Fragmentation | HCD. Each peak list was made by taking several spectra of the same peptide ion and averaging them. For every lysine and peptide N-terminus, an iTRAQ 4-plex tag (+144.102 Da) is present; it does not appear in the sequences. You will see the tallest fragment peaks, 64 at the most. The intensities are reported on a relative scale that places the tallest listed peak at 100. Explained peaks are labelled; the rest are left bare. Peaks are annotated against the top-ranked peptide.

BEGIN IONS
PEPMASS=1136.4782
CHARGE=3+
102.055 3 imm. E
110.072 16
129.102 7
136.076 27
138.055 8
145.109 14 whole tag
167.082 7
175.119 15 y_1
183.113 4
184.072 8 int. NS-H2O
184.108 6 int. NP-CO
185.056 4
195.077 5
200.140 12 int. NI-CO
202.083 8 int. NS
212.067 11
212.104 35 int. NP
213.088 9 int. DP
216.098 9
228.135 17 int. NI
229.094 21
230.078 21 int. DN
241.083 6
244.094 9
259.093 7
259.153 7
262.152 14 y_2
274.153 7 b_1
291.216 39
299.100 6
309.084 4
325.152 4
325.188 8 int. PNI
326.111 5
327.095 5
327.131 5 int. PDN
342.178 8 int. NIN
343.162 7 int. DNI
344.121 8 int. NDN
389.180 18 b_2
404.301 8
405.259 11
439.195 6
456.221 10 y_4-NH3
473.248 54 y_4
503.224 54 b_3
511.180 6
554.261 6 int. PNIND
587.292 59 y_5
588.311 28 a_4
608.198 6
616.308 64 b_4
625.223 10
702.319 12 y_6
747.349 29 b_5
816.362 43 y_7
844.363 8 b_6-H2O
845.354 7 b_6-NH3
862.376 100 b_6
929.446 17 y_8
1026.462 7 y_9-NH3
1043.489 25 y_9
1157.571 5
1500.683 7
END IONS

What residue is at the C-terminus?
The residue is arginine (R).

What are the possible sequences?
EDNIMDPDNS[Phospho]DNPNINDNLNINDNPNSR
Probability correct: 99%

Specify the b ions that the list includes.
b1, b2, b3, b4, b5 and b6.

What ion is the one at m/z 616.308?
m/z 616.308 is identified as b_4, representing the first 4 residues (EDNI), charge 1+.

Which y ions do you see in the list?
y1, y2, y4, y5, y6, y7, y8 and y9.